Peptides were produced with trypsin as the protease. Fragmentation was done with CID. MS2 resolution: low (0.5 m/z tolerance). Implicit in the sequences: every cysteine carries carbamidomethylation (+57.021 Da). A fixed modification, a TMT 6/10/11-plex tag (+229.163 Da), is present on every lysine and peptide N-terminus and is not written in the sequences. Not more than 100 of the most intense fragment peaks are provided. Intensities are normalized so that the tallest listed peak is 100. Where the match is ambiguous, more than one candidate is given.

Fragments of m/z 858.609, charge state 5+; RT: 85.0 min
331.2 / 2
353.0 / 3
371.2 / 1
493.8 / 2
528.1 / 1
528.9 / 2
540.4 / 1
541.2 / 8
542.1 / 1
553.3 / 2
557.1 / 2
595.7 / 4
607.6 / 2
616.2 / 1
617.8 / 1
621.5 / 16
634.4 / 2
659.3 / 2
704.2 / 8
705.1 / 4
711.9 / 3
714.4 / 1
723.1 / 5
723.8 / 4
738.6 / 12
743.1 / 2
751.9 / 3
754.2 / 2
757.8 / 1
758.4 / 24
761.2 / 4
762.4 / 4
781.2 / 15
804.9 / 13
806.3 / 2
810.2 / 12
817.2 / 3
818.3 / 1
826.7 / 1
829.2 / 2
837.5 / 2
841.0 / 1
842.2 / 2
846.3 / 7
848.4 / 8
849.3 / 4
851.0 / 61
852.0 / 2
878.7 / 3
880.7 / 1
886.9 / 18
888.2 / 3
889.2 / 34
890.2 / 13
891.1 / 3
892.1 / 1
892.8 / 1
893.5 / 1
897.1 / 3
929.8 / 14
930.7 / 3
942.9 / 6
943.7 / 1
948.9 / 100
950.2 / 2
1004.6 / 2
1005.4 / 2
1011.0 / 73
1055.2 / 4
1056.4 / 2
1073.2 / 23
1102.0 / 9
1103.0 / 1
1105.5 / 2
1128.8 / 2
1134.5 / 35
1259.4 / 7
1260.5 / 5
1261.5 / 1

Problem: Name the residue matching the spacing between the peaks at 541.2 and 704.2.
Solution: It works out to 163.0, which fits tyrosine (Y) (residue mass 163.1).

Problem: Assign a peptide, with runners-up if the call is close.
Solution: TPLYGQPSWWGEDDSGAPSEDRHQEEPYSERPK, confident, 99%

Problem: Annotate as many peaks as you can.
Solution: 541.2 (b3), 542.1 (b3 13C), 704.2 (b4), 705.1 (b4 13C), 738.6 (y16³⁺), 758.4 (y4), 761.2 (b5), 781.2 (y18³⁺), 810.2 (y19³⁺), 886.9 (y21³⁺), 889.2 (b6), 890.2 (b6 13C), 929.8 (y22³⁺), 948.9 (y23³⁺), 950.2 (y13²⁺), 1011.0 (y24³⁺), 1073.2 (b8), 1102.0 (y26³⁺), 1134.5 (y27³⁺), 1259.4 (b9), 1260.5 (b9 13C)

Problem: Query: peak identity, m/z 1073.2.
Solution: The ion b8 gives the peak at m/z 1073.2; it corresponds to the first 8 residues (TPLYGQPS), charge 1+.

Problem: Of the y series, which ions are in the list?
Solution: y4, y13, y16, y18, y19, y21, y22, y23, y24, y26 and y27.

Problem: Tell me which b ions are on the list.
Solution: b3, b4, b5, b6, b8 and b9.

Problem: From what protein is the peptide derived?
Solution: Centrosomal protein of 170 kDa protein B (Cep170b, Q80U49), residues 164 to 196.